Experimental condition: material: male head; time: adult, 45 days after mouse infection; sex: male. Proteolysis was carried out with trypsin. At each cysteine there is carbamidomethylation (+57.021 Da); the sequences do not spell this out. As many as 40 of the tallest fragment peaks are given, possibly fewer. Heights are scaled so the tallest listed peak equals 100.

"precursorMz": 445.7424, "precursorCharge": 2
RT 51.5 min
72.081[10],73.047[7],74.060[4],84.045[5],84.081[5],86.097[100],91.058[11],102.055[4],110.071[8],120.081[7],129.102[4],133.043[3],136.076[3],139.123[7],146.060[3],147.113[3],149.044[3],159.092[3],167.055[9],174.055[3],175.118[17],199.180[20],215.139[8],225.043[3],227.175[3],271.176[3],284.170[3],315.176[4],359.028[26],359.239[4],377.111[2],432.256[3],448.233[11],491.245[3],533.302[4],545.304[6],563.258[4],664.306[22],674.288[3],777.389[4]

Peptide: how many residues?
7 residues.

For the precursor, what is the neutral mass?
Neutral mass: 889.470 Da; formula: (m/z − 1.00728) × 2.

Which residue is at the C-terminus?
R = arginine.

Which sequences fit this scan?
LLTDCIR
Reliability: 99%

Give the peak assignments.
74.060: imm(T); 86.097: imm(L/I); 133.043: imm(C(cam)); 175.118: y1; 199.180: a2; 215.139: int(LT); 227.175: b2; 271.176: y2-NH3; 377.111: int(TDC); 448.233: y3; 563.258: y4; 664.306: y5; 777.389: y6

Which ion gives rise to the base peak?
It is imm(L/I) at m/z 86.097: the immonium ion of leucine or isoleucine.